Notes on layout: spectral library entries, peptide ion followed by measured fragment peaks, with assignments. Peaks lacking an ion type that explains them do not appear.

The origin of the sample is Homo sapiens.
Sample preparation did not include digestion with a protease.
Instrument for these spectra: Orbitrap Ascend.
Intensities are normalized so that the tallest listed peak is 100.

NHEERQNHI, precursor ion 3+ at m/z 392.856
110.071 100 imm(H)
132.102 16 y1
224.115 6 a2
235.083 42 b2-NH3
252.109 33 b2
269.161 6 y2
390.195 6 y6-NH3²⁺
454.224 8 y7-H2O²⁺
528.255 7 internal ERQN
648.284 7 b5-H2O
766.358 41 a6
776.345 18 b6-H2O
777.332 13 b6-NH3
794.357 51 b6
796.408 13 y6
891.371 44 b7-NH3
908.397 60 b7
925.451 33 y7
1028.436 12 b8-NH3
1045.478 16 y8-NH3
1062.509 83 y8
1176.553 27 precursor
Confidence: near certain

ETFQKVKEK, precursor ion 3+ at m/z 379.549
120.081 100 imm(F)
129.102 60 y1-H2O
130.086 16 y1-NH3
147.113 12 y1
213.087 6 b2-H2O
228.171 6 internal KV
258.145 17 y2-H2O
276.135 13 internal FQ
276.156 17 y2
302.852 8 y7³⁺
336.535 5 y8³⁺
371.234 20 y6-H2O²⁺
386.241 6 y3-H2O
404.252 15 y3
445.263 10 y7-NH3²⁺
485.310 6 y4-H2O
614.388 9 y5-NH3
631.417 39 y5
715.379 7 b6-H2O
742.444 71 y6-NH3
759.474 19 y6
906.543 21 y7
990.528 7 b8
Confidence: near certain